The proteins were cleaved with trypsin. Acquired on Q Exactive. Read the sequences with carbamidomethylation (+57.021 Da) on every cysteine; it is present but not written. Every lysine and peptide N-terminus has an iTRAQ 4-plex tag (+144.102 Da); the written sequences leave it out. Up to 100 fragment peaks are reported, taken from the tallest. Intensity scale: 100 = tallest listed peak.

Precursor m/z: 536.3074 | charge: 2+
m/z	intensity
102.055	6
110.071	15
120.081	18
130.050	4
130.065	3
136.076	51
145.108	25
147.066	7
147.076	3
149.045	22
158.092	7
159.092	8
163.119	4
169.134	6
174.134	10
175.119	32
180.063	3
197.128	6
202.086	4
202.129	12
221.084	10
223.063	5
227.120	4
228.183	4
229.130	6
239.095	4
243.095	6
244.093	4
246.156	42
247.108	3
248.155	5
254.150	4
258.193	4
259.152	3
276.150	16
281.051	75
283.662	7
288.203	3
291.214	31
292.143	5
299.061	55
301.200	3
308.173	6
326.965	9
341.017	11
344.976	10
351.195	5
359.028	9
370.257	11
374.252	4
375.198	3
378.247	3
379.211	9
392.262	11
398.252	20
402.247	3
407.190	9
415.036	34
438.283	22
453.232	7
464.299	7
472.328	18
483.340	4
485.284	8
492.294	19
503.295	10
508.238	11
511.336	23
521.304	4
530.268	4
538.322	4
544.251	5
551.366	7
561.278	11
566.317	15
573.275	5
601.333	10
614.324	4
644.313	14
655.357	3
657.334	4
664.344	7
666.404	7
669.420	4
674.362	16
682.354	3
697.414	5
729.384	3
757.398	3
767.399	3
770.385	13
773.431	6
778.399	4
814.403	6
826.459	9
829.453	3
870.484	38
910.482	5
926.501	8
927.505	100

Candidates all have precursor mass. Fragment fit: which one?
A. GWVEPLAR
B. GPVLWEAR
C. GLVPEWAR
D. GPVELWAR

B; GPVLWEAR. Matched b and y ions by option: 5 for A, 12 for B, 8 for C and 8 for D.

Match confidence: 0.99
Peak annotations: 102.055: immonium E, 145.108: whole tag, 158.092: y1-17, 159.092: immonium W, 174.134: a1, 175.119: y1, 202.129: b1, 229.130: y2-17, 246.156: y2, 370.257: a3, 375.198: y3, 398.252: b3, 483.340: a4, 511.336: b4, 544.251: y4-17, 561.278: y4, 657.334: y5-17, 669.420: a5, 674.362: y5, 697.414: b5, 773.431: y6, 826.459: b6, 870.484: y7